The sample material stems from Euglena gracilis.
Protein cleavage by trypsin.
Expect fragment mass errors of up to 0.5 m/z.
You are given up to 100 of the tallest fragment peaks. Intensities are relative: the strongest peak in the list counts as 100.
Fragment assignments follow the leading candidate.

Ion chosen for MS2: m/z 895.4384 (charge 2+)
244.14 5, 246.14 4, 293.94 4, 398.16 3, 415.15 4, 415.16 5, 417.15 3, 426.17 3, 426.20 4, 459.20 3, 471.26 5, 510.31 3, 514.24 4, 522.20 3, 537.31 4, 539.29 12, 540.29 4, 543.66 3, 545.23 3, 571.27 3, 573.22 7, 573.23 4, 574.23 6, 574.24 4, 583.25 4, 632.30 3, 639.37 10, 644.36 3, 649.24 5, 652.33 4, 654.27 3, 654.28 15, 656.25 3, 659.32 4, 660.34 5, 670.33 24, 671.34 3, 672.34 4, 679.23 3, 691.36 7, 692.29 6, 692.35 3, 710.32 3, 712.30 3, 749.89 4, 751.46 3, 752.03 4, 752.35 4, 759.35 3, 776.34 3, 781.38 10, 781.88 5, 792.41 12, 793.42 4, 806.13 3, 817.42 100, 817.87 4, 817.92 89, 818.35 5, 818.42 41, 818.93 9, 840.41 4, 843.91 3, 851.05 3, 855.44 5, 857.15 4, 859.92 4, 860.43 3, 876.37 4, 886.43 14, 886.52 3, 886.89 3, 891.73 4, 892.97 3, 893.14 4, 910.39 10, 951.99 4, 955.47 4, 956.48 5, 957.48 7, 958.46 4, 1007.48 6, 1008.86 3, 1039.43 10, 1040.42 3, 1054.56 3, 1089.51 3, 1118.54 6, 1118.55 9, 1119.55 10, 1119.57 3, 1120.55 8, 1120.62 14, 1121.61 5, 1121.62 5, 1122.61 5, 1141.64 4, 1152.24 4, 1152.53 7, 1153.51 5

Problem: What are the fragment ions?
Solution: 244.14 [y2 +PK]; 471.26 [y4 +NL]; 691.36 [y6 +GY]; 792.41 [y7 +T]; 955.47 [y8 +Y]; 1118.55 [y9 +Y]; 781.38 [y14++]; 415.16 [b4]; 573.22 [b6 +AS]; 672.34 [b7 +V]; 654.28 [b7-H2O]; 817.42 [b8-H2O]; 545.23 [a6]; 644.36 [a7]; 886.43 [precursor-H2O++]; 793.42 [y7 isotope]

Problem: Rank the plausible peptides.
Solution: DIADASVYYTGYNLPK (firm, 99%)

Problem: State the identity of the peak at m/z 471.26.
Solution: m/z 471.26 is due to y4, that is, the last 4 residues (NLPK), charge 1+.

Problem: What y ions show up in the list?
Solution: y2, y4, y6, y7, y8, y9 and y14.